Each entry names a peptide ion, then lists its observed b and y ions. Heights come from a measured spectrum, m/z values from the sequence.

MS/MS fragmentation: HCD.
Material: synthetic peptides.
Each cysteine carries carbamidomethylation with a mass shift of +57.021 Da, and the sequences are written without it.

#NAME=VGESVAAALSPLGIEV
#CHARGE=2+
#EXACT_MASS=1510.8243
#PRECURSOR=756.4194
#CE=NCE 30
mz	Abund	Annotation
118.086	21	y1
157.097	11	b2
247.129	77	y2
286.140	16	b3
360.213	10	y3
373.172	21	b4
417.234	6	y4
472.240	15	b5
543.277	16	b6
614.314	30	b7
627.371	100	y6
685.352	41	b8
714.403	75	y7
798.436	39	b9
827.487	5	y8
885.468	42	b10
898.524	4	y9
982.520	5	b11
1095.604	10	b12
1152.626	64	b13
1265.710	9	b14

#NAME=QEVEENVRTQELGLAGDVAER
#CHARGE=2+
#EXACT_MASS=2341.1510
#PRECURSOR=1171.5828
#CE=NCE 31
mz	Abund	Annotation
175.119	40	y1
474.267	100	y4
646.315	5	y6
717.353	6	y7
807.434	5	y15^2+
864.455	18	y16^2+
887.458	9	y9
928.977	23	y17^2+
984.487	13	b18^2+
1000.542	18	y10
1043.032	27	y19^2+
1342.623	7	b11
1358.691	6	y13
1868.898	7	b17

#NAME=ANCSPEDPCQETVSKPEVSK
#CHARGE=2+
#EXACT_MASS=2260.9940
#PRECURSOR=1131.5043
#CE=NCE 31
mz	Abund	Annotation
186.087	21	b2
234.145	18	y2
333.213	18	y3
346.118	33	b3
433.150	19	b4
559.309	100	y5
659.245	9	b6
687.404	13	y6
744.872	33	y13^2+
774.272	23	b7
774.436	35	y7
802.385	11	y14^2+
873.504	17	y8
915.433	40	y16^2+
958.949	10	y17^2+
974.552	18	y9
1103.594	8	y10
1488.736	82	y13
1603.763	7	y14
1829.859	19	y16

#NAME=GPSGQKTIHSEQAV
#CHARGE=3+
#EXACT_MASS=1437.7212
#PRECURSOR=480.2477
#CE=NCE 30
mz	Abund	Annotation
118.086	42	y1
155.081	8	b2
189.123	15	y2
242.114	5	b3
299.135	2	b4
317.182	1	y3
427.194	3	b5
453.743	9	b9^2+
497.259	10	b10^2+
555.289	2	b6
561.781	43	b11^2+
570.804	21	y10^2+
625.810	100	b12^2+
642.831	2	y12^2+
656.336	2	b7
661.328	53	b13^2+
769.420	6	b8
906.479	8	b9
993.511	1	b10
1122.554	2	b11

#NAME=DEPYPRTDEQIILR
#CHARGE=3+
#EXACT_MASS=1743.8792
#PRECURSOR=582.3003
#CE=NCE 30
mz	Abund	Annotation
175.119	4	y1
245.077	11	b2
288.203	1	y2
342.130	1	b3
401.287	5	y3
430.201	1	b7^2+
514.371	4	y4
572.328	1	y9^2+
620.854	73	y10^2+
642.430	2	y5
702.386	19	y11^2+
750.912	100	y12^2+
771.472	2	y6
859.394	1	b7

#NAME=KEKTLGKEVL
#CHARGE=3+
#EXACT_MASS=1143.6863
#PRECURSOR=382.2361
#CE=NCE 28
mz	Abund	Annotation
132.102	100	y1
231.170	8	y2
258.145	10	b2
329.200	32	b6^2+
329.710	4	y6^2+
386.240	28	b3
393.248	7	b7^2+
444.282	13	y8^2+
457.769	29	b8^2+
487.287	5	b4
488.308	5	y4
507.303	39	b9^2+
508.803	11	y9^2+
545.329	48	y5
600.372	7	b5
657.393	13	b6
658.413	14	y6
759.461	8	y7
785.488	6	b7
914.531	5	b8

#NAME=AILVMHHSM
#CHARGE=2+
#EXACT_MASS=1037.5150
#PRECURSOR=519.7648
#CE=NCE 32
mz	Abund	Annotation
150.058	46	y1
185.128	100	b2
237.090	21	y2
298.213	45	b3
321.628	8	y5^2+
371.162	11	y6^2+
374.149	85	y3
397.281	5	b4
427.704	29	y7^2+
484.246	6	y8^2+
511.208	46	y4
642.249	58	y5
741.317	73	y6
854.401	84	y7